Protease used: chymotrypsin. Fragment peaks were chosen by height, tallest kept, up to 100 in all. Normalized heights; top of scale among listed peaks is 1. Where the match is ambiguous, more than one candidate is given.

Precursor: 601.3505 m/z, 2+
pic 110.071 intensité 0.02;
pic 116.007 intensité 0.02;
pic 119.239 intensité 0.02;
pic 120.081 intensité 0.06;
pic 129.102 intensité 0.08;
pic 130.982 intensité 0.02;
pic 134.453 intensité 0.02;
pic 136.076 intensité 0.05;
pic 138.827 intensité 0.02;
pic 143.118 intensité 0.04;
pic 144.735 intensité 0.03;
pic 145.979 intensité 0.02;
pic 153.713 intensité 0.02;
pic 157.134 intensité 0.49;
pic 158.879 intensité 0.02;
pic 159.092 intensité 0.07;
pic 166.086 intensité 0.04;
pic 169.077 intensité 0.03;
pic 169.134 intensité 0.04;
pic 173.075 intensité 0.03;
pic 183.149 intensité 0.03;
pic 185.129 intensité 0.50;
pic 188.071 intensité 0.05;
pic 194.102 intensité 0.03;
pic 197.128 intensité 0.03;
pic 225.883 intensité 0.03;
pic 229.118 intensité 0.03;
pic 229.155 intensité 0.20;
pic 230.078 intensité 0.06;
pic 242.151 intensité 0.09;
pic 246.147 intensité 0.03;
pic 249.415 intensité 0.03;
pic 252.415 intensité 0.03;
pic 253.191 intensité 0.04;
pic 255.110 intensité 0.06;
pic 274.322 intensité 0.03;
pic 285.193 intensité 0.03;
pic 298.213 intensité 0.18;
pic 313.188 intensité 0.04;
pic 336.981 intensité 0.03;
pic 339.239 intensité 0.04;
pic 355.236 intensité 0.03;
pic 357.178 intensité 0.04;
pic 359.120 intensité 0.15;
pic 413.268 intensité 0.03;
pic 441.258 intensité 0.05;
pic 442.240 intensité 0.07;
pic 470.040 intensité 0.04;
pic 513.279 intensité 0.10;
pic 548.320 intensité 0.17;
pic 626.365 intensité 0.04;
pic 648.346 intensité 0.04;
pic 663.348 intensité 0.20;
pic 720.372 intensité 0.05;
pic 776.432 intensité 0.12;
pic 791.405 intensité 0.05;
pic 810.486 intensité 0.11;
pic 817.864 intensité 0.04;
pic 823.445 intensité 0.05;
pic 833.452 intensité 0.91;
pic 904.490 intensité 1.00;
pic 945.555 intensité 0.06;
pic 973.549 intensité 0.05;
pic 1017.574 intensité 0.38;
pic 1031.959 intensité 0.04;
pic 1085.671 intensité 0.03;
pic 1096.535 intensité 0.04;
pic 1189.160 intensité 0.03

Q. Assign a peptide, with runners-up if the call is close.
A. {"AIIAGIDRYPL": 0.99}

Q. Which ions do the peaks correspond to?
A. 136.076 immonium Y | 157.134 a2 | 185.129 b2 | 229.118 internal-ID | 229.155 y2 | 242.151 internal-IAG | 298.213 b3 | 355.236 internal-IIAG | 357.178 internal-AGID | 442.240 internal-GIDR | 548.320 y4 | 663.348 y5 | 776.432 y6 | 810.486 b8 | 833.452 y7 | 904.490 y8 | 945.555 a9 | 973.549 b9 | 1017.574 y9

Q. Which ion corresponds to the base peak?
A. You are looking at y8 at m/z 904.490, which corresponds to the last 8 residues (AGIDRYPL), charge 1+.

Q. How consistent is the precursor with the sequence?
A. By calculation the m/z is 601.3506, which means an error of -0.2 ppm.

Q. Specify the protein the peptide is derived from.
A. Large ribosomal subunit protein eL27 (rpl-27, P91914), residues 41 to 51.

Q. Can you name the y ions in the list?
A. y2, y4, y5, y6, y7, y8 and y9.